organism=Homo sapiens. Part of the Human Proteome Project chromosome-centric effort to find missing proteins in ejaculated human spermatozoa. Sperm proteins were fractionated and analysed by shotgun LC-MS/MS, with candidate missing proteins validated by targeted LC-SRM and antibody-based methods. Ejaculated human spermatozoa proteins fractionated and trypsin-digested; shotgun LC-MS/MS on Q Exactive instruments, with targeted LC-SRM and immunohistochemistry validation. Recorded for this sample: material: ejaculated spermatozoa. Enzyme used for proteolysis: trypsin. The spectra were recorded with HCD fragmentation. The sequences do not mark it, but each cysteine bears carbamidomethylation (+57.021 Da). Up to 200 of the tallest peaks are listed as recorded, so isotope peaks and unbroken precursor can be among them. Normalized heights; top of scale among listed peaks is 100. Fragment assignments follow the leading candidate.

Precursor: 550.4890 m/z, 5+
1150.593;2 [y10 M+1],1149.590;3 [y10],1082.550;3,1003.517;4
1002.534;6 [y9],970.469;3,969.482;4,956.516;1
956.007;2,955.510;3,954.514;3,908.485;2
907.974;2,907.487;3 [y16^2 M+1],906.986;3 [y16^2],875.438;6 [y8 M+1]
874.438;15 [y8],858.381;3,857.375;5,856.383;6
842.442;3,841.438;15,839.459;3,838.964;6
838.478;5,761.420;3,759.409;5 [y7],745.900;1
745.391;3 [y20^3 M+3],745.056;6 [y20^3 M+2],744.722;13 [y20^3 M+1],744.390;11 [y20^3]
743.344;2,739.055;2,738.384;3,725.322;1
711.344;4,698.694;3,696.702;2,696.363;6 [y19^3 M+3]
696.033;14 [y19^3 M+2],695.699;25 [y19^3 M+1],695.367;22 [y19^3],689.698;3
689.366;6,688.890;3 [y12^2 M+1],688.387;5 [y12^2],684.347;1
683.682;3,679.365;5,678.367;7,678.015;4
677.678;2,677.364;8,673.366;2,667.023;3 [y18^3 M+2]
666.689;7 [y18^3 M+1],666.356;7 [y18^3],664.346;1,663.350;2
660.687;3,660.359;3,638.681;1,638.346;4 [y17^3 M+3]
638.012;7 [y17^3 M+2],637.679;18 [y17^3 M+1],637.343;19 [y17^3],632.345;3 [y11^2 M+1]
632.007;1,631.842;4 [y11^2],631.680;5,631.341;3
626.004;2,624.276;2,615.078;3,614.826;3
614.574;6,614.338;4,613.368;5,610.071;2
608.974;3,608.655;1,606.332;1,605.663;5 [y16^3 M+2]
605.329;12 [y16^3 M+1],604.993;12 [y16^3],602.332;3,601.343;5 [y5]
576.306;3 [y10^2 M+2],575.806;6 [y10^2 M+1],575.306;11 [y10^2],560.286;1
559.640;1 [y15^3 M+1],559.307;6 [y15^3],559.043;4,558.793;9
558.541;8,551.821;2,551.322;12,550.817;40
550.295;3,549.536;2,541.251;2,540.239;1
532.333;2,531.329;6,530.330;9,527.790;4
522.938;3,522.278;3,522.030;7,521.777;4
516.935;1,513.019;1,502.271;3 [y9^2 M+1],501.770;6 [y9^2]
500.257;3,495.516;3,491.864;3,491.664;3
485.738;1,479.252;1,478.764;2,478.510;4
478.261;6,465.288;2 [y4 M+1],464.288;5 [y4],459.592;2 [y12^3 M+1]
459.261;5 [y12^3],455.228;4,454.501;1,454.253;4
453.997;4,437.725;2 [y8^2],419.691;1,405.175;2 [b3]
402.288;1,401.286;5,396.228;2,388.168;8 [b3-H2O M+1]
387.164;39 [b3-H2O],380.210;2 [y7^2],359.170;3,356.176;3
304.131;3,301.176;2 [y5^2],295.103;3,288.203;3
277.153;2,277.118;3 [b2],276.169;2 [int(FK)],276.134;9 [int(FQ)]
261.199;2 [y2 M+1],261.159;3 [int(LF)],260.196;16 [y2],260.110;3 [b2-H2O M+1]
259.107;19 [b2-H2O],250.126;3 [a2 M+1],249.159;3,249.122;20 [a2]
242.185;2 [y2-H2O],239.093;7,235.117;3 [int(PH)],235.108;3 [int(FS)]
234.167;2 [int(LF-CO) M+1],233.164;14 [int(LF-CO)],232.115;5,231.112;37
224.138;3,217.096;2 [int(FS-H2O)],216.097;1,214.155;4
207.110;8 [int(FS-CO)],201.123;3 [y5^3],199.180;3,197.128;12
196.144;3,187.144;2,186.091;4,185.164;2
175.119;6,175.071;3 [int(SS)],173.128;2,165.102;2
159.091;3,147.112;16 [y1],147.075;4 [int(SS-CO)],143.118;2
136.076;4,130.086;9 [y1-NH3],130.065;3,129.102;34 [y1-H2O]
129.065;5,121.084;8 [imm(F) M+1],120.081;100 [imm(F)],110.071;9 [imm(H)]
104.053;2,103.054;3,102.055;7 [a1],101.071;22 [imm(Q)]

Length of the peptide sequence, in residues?
24 amino acid residues.

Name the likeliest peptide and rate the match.
EFQLFSSPHGKDLLFKDSAHGFLK (firm)

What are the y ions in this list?
y1, y2, y4, y5, y7, y8, y9, y10, y11, y12, y15, y16, y17, y18, y19 and y20.

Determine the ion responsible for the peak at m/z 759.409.
The ion at m/z 759.409 is y7, corresponding to the last 7 residues (SAHGFLK), charge 1+.

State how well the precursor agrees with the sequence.
The calculated m/z equals 550.4887; accordingly, the error equals +0.5 ppm.